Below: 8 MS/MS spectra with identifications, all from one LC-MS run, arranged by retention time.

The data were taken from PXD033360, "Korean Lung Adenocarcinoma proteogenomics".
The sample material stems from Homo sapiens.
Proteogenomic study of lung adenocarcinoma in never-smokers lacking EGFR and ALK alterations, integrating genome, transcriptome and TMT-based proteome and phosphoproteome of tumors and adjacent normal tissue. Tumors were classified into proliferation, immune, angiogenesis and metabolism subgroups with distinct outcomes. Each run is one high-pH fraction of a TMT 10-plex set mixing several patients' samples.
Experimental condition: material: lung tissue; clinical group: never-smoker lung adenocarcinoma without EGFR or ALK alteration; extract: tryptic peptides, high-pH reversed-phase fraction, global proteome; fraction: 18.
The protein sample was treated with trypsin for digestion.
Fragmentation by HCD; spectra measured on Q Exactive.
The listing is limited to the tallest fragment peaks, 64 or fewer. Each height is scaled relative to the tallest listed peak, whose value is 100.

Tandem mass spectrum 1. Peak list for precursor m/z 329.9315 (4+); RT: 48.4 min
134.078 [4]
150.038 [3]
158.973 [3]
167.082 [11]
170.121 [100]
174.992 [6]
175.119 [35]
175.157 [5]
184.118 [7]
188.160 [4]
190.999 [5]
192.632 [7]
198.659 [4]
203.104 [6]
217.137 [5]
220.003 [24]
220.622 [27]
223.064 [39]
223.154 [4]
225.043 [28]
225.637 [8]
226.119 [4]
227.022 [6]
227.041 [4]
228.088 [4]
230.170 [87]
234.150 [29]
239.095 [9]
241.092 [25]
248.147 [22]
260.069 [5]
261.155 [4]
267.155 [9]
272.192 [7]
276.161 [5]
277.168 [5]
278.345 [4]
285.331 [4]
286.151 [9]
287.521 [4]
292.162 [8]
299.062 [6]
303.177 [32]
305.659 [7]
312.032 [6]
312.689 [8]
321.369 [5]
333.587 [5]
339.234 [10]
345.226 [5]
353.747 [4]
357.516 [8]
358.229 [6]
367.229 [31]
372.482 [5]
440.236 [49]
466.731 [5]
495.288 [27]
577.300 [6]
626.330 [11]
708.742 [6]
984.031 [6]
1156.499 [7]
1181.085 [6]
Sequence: (tmt)-HQMLHHQR as its M+1 isotope (0.99)
Calculated monoisotopic mass: 1314.6930 Da
Explained intensity: 42%
Species: Homo sapiens
Observed mass: 1315.697 Da (M+1 peak)
Ions assigned: 175.119 [y1], 184.118 [b1++], 220.622 [y3++], 230.170 [intact tag], 248.147 [b2++], 286.151 [y2-NH3], 303.177 [y2], 339.234 [a1], 367.229 [b1], 440.236 [y3], 466.731 [y7-NH3++], 495.288 [b2], 577.300 [y4], 626.330 [b3]

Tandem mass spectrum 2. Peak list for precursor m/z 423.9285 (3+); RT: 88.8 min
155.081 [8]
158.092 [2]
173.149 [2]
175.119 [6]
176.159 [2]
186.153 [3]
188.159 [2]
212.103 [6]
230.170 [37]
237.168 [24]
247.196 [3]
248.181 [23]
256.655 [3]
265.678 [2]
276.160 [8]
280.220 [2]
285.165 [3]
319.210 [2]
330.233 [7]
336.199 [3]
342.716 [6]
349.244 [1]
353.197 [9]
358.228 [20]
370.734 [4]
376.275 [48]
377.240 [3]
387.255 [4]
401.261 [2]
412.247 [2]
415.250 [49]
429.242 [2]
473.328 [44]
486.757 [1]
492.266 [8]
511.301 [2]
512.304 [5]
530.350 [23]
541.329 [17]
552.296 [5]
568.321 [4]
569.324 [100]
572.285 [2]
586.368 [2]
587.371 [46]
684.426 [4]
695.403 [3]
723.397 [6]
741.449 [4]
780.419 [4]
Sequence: (tmt)-GQPGAPGVK(tmt) as its M+1 isotope (0.85)
Calculated monoisotopic mass: 1267.7654 Da
Explained intensity: 46%
Species: Homo sapiens
Observed mass: 1268.764 Da (M+1 peak)
Ions assigned: 230.170 [intact tag], 370.734 [y6-NH3++], 376.275 [y1], 387.255 [a2], 415.250 [b2], 512.304 [b3], 541.329 [a4], 552.296 [b4-NH3], 569.324 [b4]

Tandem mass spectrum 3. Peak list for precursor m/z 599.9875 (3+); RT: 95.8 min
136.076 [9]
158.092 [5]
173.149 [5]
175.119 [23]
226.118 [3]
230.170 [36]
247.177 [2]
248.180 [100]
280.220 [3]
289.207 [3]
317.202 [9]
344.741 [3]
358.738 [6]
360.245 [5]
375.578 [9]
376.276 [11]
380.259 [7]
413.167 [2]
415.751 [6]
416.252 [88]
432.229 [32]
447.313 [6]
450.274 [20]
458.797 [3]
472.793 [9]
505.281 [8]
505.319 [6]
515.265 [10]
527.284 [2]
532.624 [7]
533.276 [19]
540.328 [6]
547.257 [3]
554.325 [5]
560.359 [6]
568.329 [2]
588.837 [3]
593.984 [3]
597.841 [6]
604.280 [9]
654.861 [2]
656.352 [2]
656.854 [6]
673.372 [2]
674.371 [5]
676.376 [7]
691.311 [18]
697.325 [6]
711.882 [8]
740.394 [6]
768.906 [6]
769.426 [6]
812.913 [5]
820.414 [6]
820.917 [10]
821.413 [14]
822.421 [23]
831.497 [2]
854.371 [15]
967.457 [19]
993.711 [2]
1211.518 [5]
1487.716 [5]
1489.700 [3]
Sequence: (tmt)-K(tmt)EDIYSGGGGGGSR (0.99)
Calculated monoisotopic mass: 1796.9423 Da
Precursor mass error: -0.9 ppm
Explained intensity: 43%
Species: Homo sapiens
Observed mass: 1796.941 Da
Ions assigned: 136.076 [imm(Y)], 158.092 [y1-NH3], 175.119 [y1], 230.170 [intact tag], 358.738 [b2++], 416.252 [b3++], 472.793 [b4++], 547.257 [y7], 554.325 [b5++], 588.837 [b6-H2O++], 593.984 [precursor-H2O+++], 597.841 [b6++], 604.280 [y8], 654.861 [b8++], 674.371 [b9-H2O++], 691.311 [y9], 711.882 [b10++], 740.394 [b11++], 768.906 [b12++], 831.497 [b3], 854.371 [y10], 967.457 [y11], 1211.518 [y13]

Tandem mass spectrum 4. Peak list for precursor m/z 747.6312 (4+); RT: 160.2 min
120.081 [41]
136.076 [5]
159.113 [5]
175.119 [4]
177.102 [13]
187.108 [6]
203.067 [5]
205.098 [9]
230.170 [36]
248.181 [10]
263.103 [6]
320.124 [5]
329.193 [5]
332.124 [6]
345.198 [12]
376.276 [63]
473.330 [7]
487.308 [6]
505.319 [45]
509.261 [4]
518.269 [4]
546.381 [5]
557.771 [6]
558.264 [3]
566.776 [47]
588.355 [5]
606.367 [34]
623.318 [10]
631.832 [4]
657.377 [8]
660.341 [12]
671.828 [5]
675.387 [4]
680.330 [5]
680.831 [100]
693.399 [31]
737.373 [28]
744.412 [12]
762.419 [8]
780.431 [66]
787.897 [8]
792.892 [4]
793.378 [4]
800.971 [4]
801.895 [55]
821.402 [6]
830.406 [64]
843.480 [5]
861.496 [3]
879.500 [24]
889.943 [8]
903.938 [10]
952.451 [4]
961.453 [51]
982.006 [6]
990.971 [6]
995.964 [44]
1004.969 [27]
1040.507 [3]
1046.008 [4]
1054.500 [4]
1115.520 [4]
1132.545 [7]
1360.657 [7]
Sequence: (tmt)-DLSDRSNDIDLEGFDSVVSSTEK(tmt) as its M+1 isotope (0.99)
Calculated monoisotopic mass: 2985.4820 Da
Explained intensity: 89%
Species: Homo sapiens
Observed mass: 2986.496 Da (M+1 peak)
Ions assigned: 120.081 [imm(F)], 159.113 [internal SV-CO], 177.102 [internal GF-CO], 187.108 [internal SV], 203.067 [internal SD], 205.098 [internal GF], 230.170 [intact tag], 263.103 [internal FD], 320.124 [internal GFD], 345.198 [b1], 376.276 [y1], 487.308 [y2-H2O], 505.319 [y2], 509.261 [b7++], 557.771 [b8-H2O++], 558.264 [b8-NH3++], 566.776 [b8++], 588.355 [y3-H2O], 606.367 [y3], 623.318 [b9++], 660.341 [b4], 671.828 [b10-H2O++], 675.387 [y4-H2O], 680.831 [b10++], 693.399 [y4], 737.373 [b11++], 762.419 [y5-H2O], 780.431 [y5], 792.892 [b12-H2O++], 793.378 [b12-NH3++], 801.895 [b12++], 821.402 [b13-H2O++], 830.406 [b13++], 861.496 [y6-H2O], 879.500 [y6], 903.938 [b14++], 952.451 [b15-H2O++], 961.453 [b15++], 995.964 [b16-H2O++], 1004.969 [b16++], 1054.500 [b17++], 1115.520 [b8-NH3], 1132.545 [b8], 1360.657 [b10]

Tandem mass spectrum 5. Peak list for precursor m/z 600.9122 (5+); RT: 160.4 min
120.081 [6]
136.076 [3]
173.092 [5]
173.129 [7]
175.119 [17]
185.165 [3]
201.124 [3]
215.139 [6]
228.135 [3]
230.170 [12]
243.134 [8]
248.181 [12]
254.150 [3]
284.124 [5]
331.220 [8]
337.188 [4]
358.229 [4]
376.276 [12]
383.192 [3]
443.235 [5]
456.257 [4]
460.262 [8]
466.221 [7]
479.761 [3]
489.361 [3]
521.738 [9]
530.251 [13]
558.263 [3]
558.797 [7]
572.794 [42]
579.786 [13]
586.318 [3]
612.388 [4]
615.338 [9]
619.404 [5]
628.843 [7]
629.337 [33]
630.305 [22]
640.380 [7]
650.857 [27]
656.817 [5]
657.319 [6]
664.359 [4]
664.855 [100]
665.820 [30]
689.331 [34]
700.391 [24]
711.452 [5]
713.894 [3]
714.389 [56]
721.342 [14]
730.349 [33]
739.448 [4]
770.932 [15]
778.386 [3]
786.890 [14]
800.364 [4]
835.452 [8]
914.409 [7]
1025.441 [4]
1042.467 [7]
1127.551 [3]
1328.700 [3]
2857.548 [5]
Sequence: (tmt)-QTDDLRGEIAVLEATVQNNQDERR as its M+1 isotope (0.99)
Calculated monoisotopic mass: 2998.5271 Da
Explained intensity: 73%
Species: Homo sapiens
Observed mass: 2999.525 Da (M+1 peak)
Ions assigned: 173.092 [internal AT], 173.129 [internal TV-CO], 175.119 [y1], 201.124 [internal TV], 215.139 [internal EI-CO], 228.135 [internal VQ], 230.170 [intact tag], 243.134 [internal EI], 331.220 [y2], 358.229 [b1], 443.235 [y3-NH3], 456.257 [internal LRGE], 460.262 [y3], 466.221 [y7++], 479.761 [b6++], 521.738 [y8-NH3++], 530.251 [y8++], 558.263 [y4-NH3], 572.794 [b8++], 579.786 [y9++], 629.337 [b9++], 630.305 [y10++], 656.817 [y11-H2O++], 657.319 [y11-NH3++], 664.855 [b10++], 689.331 [b4], 714.389 [b11++], 721.342 [y12-H2O++], 730.349 [y12++], 770.932 [b12++], 786.890 [y13++], 800.364 [y6-NH3], 835.452 [b13++], 914.409 [y7-NH3], 1042.467 [y8-NH3], 1127.551 [b8-NH3], 1328.700 [b10]

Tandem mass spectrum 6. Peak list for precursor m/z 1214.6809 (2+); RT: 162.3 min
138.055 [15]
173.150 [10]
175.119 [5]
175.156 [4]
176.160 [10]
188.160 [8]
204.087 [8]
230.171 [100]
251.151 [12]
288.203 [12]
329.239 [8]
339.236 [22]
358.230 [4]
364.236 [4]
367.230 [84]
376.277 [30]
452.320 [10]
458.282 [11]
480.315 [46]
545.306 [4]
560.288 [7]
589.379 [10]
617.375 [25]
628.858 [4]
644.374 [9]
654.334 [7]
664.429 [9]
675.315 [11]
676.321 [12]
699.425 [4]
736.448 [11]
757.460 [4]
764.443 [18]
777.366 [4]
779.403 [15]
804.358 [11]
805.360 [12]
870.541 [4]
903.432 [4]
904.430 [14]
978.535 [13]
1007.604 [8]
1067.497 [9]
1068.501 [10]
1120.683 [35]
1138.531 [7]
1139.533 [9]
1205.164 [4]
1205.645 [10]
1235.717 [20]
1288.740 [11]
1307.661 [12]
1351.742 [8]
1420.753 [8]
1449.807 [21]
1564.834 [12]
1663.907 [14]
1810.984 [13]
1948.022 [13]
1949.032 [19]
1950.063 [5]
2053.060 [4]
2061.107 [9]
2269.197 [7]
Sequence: (tmt)-HLHFVDVDDLHIIVQELR as its M+1 isotope (0.90)
Calculated monoisotopic mass: 2426.3273 Da
Explained intensity: 68%
Species: Homo sapiens
Observed mass: 2427.347 Da (M+1 peak)
Ions assigned: 175.119 [y1], 230.171 [intact tag], 251.151 [internal LH], 288.203 [y2], 339.236 [a1], 364.236 [internal LHI], 367.230 [b1], 452.320 [a2], 480.315 [b2], 545.306 [y4], 589.379 [a3], 617.375 [b3], 644.374 [y5], 654.334 [b9++], 736.448 [a4], 757.460 [y6], 764.443 [b4], 779.403 [b11++], 870.541 [y7], 978.535 [b6], 1007.604 [y8], 1120.683 [y9], 1205.164 [precursor-H2O++], 1235.717 [y10], 1307.661 [b9], 1420.753 [b10], 1449.807 [y12], 1564.834 [y13], 1663.907 [y14], 1810.984 [y15], 1948.022 [y16], 1949.032 [y16 13C], 2061.107 [y17]

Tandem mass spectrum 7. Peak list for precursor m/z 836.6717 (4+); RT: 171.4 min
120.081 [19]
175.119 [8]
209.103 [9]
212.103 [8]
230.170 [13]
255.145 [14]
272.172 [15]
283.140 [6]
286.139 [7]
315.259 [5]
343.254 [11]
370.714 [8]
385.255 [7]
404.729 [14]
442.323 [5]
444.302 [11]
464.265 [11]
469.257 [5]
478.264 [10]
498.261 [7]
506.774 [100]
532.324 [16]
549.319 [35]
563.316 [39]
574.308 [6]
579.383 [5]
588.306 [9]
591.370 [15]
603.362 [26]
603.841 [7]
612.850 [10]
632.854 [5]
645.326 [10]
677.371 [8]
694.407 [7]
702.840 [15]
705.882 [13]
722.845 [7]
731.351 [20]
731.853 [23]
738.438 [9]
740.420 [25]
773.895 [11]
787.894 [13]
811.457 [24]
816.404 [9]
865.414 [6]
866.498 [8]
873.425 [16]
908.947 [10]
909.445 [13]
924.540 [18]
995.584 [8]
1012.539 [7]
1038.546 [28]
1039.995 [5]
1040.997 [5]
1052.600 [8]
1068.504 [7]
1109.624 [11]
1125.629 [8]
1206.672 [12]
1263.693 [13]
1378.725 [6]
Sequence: (tmt)-LTFFQGDHNDGLGNAFDGPGGALAHAFLPR as its M+2 isotope (0.99)
Calculated monoisotopic mass: 3340.6580 Da
Explained intensity: 63%
Species: Homo sapiens
Observed mass: 3342.658 Da (M+2 peak)
Ions assigned: 120.081 [imm(F)], 175.119 [y1], 209.103 [internal AH], 212.103 [internal GPG], 230.170 [intact tag], 255.145 [y2-NH3], 272.172 [y2], 283.140 [internal PGGA], 286.139 [internal DGL], 315.259 [a1], 343.254 [b1], 370.714 [y6++], 385.255 [y3], 444.302 [b2], 469.257 [internal HAFL], 532.324 [y4], 588.306 [b8++], 591.370 [b3], 603.362 [y5], 603.841 [y12++], 645.326 [b9++], 702.840 [b10++], 722.845 [b11-NH3++], 731.351 [b11++], 731.853 [b11++ 13C], 738.438 [b4], 740.420 [y6], 787.894 [b12++], 811.457 [y7], 816.404 [b13++], 866.498 [b5], 873.425 [b14++], 908.947 [b15++], 909.445 [b15++ 13C], 924.540 [y8], 995.584 [y9], 1038.546 [b7], 1039.995 [b17++], 1052.600 [y10], 1068.504 [b18++], 1109.624 [y11], 1206.672 [y12], 1263.693 [y13], 1378.725 [y14]

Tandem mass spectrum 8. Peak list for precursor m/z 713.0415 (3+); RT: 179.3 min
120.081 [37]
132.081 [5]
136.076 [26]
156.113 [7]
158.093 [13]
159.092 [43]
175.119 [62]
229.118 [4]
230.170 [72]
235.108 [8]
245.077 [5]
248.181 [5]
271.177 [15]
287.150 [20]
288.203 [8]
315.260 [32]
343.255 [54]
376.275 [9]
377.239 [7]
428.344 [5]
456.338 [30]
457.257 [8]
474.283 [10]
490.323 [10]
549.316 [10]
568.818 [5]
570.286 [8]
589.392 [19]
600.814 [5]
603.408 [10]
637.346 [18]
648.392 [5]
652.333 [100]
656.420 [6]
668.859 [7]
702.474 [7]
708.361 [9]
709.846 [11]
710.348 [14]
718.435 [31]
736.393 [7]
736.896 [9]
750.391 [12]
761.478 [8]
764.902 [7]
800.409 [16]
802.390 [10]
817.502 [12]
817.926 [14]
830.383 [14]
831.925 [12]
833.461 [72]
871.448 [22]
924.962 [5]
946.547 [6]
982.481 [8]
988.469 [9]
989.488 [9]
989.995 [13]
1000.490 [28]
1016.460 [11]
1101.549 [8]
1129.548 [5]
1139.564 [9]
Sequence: (tmt)-IIFDDFREAYYWLR as its M+1 isotope (0.99)
Calculated monoisotopic mass: 2135.1043 Da
Explained intensity: 75%
Species: Homo sapiens
Observed mass: 2136.103 Da (M+1 peak)
Ions assigned: 120.081 [imm(F)], 136.076 [imm(Y)], 158.093 [y1-NH3], 159.092 [imm(W)], 175.119 [y1], 230.170 [intact tag], 235.108 [internal AY], 271.177 [y2-NH3], 288.203 [y2], 315.260 [a1], 343.255 [b1], 428.344 [a2], 456.338 [b2], 457.257 [y3-NH3], 474.283 [y3], 568.818 [b7++], 570.286 [y8-NH3++], 603.408 [b3], 637.346 [y4], 652.333 [y9++], 668.859 [b9++], 709.846 [y10++], 710.348 [y10++ 13C], 718.435 [b4], 750.391 [b10++], 800.409 [y5], 831.925 [b11++], 833.461 [b5], 871.448 [y6], 924.962 [b12++], 982.481 [y7-H2O], 1000.490 [y7], 1139.564 [y8-NH3]